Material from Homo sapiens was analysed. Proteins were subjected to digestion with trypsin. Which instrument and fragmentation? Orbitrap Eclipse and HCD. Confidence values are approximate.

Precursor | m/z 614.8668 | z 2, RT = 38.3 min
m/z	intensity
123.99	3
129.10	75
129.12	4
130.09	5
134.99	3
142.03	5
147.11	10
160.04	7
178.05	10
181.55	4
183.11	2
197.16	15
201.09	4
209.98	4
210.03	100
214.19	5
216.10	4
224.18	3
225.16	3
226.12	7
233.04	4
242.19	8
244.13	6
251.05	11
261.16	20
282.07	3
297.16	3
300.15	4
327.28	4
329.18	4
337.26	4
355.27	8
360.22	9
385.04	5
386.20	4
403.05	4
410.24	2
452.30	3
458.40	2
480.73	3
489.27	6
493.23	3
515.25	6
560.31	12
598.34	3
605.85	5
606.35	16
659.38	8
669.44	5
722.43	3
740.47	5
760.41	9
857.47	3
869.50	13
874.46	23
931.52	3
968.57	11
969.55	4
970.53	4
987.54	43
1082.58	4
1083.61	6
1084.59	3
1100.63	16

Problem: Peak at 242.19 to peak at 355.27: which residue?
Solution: Here the gap is 113.08, a match for leucine or isoleucine (L/I) with its residue mass of 113.08.

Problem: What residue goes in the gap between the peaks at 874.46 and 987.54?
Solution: Gap 113.08: leucine or isoleucine (L/I), residue mass 113.08.

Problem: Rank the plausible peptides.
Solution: KILNLSGNELK (confidence 99%)

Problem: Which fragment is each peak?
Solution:
147.11,y1
560.31,y5
760.41,y7
874.46,y8
987.54,y9
1100.63,y10
242.19,b2
355.27,b3
129.10,y1-H2O
130.09,y1-NH3
970.53,y9-NH3
1083.61,y10-NH3
224.18,b2-H2O
225.16,b2-NH3
337.26,b3-H2O
214.19,a2
327.28,a3
605.85,precursor-H2O++
606.35,precursor-NH3++

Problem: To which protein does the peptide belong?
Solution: Nuclear RNA export factor 1 (NXF1, Q9UBU9), residues 294 to 304.